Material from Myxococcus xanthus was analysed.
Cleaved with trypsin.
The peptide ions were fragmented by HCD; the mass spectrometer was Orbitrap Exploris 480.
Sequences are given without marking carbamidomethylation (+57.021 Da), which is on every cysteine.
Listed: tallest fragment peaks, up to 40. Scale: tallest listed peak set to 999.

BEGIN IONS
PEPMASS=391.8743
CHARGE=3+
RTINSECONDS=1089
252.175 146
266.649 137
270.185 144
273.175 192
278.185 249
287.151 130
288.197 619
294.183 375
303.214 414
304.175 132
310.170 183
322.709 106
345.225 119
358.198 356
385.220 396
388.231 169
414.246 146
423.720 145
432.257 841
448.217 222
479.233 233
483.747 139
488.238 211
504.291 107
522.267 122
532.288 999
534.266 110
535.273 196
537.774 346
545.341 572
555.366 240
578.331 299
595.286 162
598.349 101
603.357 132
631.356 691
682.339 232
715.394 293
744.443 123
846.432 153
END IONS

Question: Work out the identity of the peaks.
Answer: 294.18 [y_2+]; 358.20 [y_6++]; 423.72 [y_7++]; 479.23 [y_8-H2O++]; 488.24 [y_8++]; 504.29 [y_4-NH3+]; 537.77 [y_9++]; 578.33 [y_5+]; 715.39 [y_6+]; 846.43 [y_7+]

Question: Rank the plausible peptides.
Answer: VVEMHGNLFK
Probability: 0.99
Probable second peptide in the scan: FRVEVLEKR (3+), giving 303.21 [y_2+]; 304.18 [b_2+]; 432.26 [y_3+]; 532.29 [b_4+]; 545.34 [y_4+]; 631.36 [b_5+]; 744.44 [b_6+]